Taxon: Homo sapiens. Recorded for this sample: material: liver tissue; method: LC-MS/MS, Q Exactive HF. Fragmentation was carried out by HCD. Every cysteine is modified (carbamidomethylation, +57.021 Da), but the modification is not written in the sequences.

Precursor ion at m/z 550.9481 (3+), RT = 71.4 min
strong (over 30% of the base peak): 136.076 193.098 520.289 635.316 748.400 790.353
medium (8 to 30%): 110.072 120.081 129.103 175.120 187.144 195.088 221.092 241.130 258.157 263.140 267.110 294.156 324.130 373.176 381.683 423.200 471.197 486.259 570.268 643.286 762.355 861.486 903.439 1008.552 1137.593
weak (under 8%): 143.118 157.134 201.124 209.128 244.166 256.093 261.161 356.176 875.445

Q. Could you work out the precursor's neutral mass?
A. The calculation (m/z − 1.00728) × 3 returns 1649.822 Da.

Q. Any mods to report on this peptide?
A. Modifications to report: none.

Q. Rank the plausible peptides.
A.
#1 GYVGHEFILDTRPF (high, 99%)

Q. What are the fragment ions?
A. 263.140: y(2), 520.289: y(4), 635.316: y(5), 748.400: y(6), 861.486: y(7), 1008.552: y(8), 1137.593: y(9), 221.092: b(2), 643.286: b(6), 790.353: b(7), 903.439: b(8), 193.098: a(2), 762.355: a(7), 875.445: a(8), 195.088: internal GH, 258.157: internal TR, 261.161: internal FI, 267.110: internal HE, 294.156: internal VGH, 324.130: internal GHE, 423.200: internal VGHE, 471.197: internal GHEF, 110.072: immonium H, 120.081: immonium F, 136.076: immonium Y

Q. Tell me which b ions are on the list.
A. b2, b6, b7 and b8.

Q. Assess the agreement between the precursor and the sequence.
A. The error is +1.4 ppm relative to the theoretical m/z of 550.9473.

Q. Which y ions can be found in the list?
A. y2, y4, y5, y6, y7, y8 and y9.

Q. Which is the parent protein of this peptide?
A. Glycine dehydrogenase (decarboxylating), mitochondrial (GLDC, P23378), residues 857 to 870.